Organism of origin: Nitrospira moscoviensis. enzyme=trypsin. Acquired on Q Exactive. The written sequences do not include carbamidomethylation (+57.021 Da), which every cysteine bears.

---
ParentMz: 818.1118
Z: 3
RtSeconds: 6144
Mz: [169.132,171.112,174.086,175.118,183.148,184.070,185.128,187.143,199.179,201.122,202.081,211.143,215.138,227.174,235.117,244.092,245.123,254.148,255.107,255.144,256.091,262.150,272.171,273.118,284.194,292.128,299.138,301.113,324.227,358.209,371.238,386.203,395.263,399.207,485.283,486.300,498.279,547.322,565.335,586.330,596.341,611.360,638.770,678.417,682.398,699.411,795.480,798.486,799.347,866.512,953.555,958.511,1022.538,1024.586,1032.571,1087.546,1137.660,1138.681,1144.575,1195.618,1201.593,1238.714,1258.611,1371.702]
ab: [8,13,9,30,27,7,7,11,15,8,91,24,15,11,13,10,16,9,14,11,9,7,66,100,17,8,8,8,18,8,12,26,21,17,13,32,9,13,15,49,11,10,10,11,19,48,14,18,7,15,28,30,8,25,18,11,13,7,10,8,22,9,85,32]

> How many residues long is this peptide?
Peptide length = 24 residues.

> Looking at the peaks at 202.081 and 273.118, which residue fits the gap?
Taking the difference yields 71.037, in agreement with alanine (A), residue mass 71.037.

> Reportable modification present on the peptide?
The answer is no.

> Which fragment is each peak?
175.118 y1+ +R, 272.171 y2+ +P, 371.238 y3+ +V, 485.283 y4+ +N, 586.330 y5+ +T, 699.411 y6+ +I, 798.486 y7+ +V, 958.511 y8+ +C, 1087.546 y9+ +E, 1144.575 y10+ +G, 1201.593 y11+ +G, 1258.611 y12+ +G, 1371.702 y13+ +L, 202.081 b2+ +NS, 273.118 b3+ +A, 386.203 b4+ +L, 596.341 b6+ +PI, 255.144 y2-NH3+, 184.070 b2-H2O+, 255.107 b3-H2O+, 256.091 b3-NH3+, 174.086 a2+, 245.123 a3+, 358.209 a4+, 171.112 int. LG, 183.148 int. LP-CO, 185.128 int. AL, 187.143 int. TI-CO, 199.179 int. IL-CO, 211.143 int. LP, 215.138 int. TI, 227.174 int. IL, 244.092 int. GGE, 284.194 int. ILG, 301.113 int. GGGE, 324.227 int. LPI, 395.263 int. ALPI

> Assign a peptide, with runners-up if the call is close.
NSALPILASTILGGGECVITNVPR
ID confidence: almost certain